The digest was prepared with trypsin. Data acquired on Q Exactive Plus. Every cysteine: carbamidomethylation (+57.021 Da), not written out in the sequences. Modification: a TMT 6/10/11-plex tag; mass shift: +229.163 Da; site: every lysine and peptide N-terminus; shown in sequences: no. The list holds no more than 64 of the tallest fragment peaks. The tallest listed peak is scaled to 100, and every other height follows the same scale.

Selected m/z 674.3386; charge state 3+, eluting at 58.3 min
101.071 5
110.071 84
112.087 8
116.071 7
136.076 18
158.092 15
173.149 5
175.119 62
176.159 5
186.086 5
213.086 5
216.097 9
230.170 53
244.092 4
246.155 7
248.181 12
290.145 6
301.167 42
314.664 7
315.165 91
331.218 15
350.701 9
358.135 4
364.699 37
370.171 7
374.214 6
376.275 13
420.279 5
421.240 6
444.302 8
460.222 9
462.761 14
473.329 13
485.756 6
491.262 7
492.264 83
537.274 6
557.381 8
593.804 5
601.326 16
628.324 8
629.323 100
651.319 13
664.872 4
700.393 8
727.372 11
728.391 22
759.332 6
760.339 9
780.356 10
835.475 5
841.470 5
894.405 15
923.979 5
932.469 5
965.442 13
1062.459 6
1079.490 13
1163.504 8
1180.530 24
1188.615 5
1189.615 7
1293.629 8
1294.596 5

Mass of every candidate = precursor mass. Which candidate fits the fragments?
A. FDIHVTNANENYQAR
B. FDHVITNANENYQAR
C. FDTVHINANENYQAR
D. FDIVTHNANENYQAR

B fits best.

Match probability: 0.99
Fragment matches:
mz,ion
629.323,b3
315.165,b3++
110.071,Imm-H
492.264,b2
175.119,y1
230.170,intact tag
364.699,b4++
1180.530,y10
728.391,b4
136.076,Imm-Y
601.326,a3
158.092,y1-NH3
894.405,y7
462.761,b6-H2O++
1079.490,y9
965.442,y8
651.319,y5
780.356,y6
216.097,TN internal
1163.504,y10-NH3
112.087,Imm-R-NH3
700.393,a4
246.155,y2
374.214,y3
421.240,b5++
537.274,y4
1062.459,y9-NH3
101.071,Imm-Q
841.470,b5
186.086,NA internal
244.092,NE internal
358.135,NEN internal